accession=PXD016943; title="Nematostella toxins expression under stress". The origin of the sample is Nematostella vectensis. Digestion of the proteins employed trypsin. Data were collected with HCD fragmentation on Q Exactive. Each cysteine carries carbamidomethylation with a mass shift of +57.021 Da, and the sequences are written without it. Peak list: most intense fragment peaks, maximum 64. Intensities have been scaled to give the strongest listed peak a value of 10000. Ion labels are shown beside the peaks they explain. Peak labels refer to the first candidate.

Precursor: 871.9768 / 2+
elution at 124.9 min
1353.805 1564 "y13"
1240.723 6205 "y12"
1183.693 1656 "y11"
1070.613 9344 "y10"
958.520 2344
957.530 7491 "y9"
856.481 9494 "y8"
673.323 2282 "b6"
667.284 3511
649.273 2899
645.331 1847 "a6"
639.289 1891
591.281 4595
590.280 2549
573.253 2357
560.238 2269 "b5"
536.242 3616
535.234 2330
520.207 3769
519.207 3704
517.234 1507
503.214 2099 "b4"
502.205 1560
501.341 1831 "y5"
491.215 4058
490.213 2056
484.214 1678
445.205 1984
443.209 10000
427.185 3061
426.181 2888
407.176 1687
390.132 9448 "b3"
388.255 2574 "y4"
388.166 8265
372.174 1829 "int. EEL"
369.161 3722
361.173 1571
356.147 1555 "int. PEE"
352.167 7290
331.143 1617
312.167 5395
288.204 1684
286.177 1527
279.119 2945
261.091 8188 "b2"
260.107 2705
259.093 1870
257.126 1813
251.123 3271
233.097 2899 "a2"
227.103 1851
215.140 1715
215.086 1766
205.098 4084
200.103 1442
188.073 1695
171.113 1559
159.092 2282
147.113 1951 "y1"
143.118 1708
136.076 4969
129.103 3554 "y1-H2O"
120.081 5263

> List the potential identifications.
MEELGILTPEELGLAK
Estimated probability: 0.99